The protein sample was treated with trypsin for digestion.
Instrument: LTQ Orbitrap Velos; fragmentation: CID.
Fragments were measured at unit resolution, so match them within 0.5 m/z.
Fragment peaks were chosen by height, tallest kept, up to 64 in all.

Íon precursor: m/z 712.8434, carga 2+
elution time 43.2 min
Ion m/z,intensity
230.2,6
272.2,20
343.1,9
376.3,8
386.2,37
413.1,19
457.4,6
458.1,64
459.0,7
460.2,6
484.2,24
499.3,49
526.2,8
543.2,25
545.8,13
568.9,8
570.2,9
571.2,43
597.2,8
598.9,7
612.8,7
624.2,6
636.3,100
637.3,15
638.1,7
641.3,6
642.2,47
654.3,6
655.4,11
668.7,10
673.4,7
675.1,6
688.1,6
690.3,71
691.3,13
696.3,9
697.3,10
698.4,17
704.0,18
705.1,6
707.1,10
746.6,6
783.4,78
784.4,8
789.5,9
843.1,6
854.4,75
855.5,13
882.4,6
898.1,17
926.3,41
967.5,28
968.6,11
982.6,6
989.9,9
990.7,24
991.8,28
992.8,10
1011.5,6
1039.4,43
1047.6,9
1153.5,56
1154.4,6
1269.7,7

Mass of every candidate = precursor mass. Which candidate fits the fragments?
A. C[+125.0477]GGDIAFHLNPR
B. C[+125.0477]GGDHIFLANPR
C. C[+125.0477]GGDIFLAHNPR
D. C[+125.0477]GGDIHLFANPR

A = C[+125.0477]GGDIAFHLNPR. Counting the matched b and y ions gives 18 for A, 13 for B, 13 for C and 14 for D.

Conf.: secure
What each peak is: 272.2 [y2], 343.1 [b3], 386.2 [y3], 458.1 [b4], 459.0 [b4+i], 484.2 [y8^2], 499.3 [y4], 543.2 [a5], 570.2 [y10^2], 571.2 [b5], 598.9 [y11^2], 624.2 [b6-H2O], 636.3 [y5], 637.3 [y5+i], 642.2 [b6], 704.0 [precursor-H2O^2], 783.4 [y6], 784.4 [y6+i], 854.4 [y7], 855.5 [y7+i], 926.3 [b8], 967.5 [y8], 968.6 [y8+i], 1011.5 [a9], 1039.4 [b9], 1153.5 [b10], 1154.4 [b10+i]